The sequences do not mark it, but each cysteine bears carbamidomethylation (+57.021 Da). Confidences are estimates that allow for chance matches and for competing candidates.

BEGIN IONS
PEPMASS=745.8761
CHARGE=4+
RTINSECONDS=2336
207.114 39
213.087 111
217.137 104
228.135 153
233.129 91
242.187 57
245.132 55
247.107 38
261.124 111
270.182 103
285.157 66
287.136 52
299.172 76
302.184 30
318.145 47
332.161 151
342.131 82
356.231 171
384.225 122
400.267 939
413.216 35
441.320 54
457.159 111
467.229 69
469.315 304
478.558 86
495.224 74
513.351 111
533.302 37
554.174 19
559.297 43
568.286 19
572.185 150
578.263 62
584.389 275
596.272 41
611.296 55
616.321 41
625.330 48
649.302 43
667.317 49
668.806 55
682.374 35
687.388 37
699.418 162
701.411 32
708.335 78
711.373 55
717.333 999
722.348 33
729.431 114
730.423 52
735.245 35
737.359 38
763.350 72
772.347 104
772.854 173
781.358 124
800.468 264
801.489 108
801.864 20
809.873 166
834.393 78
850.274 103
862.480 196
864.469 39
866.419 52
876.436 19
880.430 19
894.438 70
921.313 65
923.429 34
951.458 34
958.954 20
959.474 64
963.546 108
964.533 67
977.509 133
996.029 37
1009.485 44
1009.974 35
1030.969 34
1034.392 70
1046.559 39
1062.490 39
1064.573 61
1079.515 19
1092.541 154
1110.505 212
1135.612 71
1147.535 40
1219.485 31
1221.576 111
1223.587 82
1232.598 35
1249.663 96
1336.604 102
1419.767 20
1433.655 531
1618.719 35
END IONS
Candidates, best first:
1. LKGAVPYAYTANLGQPDEDDYDAIPKR - 99%
Modified residues: none | Mass error: +4.7 ppm | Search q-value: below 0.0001
Assigned peaks: y3 (400.267), y4 (513.351), y5 (584.389), y6 (699.418), y7 (862.480), y8 (977.509), y9 (1092.541), y10 (1221.576), y10++ (611.296), y11 (1336.604), y11++ (668.806), y12 (1433.655), y12++ (717.333), y12+++ (478.558), y13++ (781.358), y14++ (809.873), y15++ (866.419), y16++ (923.429), y17++ (958.954), y18++ (1009.485), b2 (242.187), b5 (469.315), b7 (729.431), b8 (800.468), b10 (1064.573), b11 (1135.612), b12 (1249.663), b12++ (625.330), b14 (1419.767), y12-H2O++ (708.335), y13-NH3++ (772.854), a5 (441.320), internal-PD (213.087), internal-NL (228.135), internal-PY-CO (233.129), internal-PY (261.124), internal-NLG (285.157), internal-TAN (287.136), internal-ANL (299.172), internal-PYA (332.161), internal-PDE (342.131), internal-KGAV (356.231), internal-NLGQ (413.216), internal-PDED (457.159), internal-PYAY (495.224), internal-PDEDD (572.185), internal-PYAYT (596.272), internal-PDEDDY (735.245)

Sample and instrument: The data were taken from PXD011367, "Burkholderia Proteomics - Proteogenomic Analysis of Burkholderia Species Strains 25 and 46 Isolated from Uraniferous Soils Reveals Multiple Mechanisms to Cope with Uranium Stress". Sample species: Burkholderia sp. H5.7(2011). Recorded for this sample: strain: SRS-46; genome: SAMN08567954; material: cells; treatment: untreated (no uranium); dose: 0 µM uranium; time: 1 day; medium: 4 M medium with 0.04% yeast extract. The enzyme used for digestion was trypsin. The peptides were measured on Q Exactive.